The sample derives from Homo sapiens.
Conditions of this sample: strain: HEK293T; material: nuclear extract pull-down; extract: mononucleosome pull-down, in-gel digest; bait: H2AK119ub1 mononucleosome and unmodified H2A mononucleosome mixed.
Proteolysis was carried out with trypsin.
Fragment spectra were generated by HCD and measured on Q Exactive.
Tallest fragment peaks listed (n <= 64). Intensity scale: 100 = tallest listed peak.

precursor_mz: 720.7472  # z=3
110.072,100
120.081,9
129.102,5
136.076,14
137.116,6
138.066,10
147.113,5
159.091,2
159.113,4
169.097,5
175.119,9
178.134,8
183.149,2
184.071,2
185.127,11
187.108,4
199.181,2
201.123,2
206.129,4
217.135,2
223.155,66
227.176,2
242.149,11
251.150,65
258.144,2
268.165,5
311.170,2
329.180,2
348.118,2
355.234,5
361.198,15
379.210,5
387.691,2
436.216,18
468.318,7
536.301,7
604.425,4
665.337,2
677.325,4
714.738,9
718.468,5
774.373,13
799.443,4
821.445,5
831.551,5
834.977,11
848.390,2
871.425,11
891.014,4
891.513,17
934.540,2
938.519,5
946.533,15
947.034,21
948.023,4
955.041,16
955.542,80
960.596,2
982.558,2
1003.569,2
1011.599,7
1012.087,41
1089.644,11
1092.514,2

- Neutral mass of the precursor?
  2159.220 Da. Working: subtract the proton mass 1.00728 from the m/z, then multiply by 3.

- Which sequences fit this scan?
  HLQLAIR[+10.0083]NDEELNK[+8.0142]LLGR[+10.0083] (99%)

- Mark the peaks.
  110.072 -> imm. H, 955.542 -> y16^2+, 223.155 -> a2, 251.150 -> b2, 1012.087 -> y17^2+, 947.034 -> y16-NH3^2+, 891.513 -> y15^2+, 946.533 -> y16-H2O^2+, 361.198 -> b3-H2O, 1089.644 -> y9, 185.127 -> y1, 834.977 -> y14^2+, 242.149 -> y2, 714.738 -> precursor-H2O^3+, 536.301 -> b9^2+, 468.318 -> y4, 355.234 -> y3, 831.551 -> y7, 718.468 -> y6, 379.210 -> b3, 604.425 -> y5, 799.443 -> y13^2+, 1003.569 -> y17-NH3^2+, 227.176 -> int. LL, 199.181 -> int. LL-CO, 960.596 -> y8, 665.337 -> b11^2+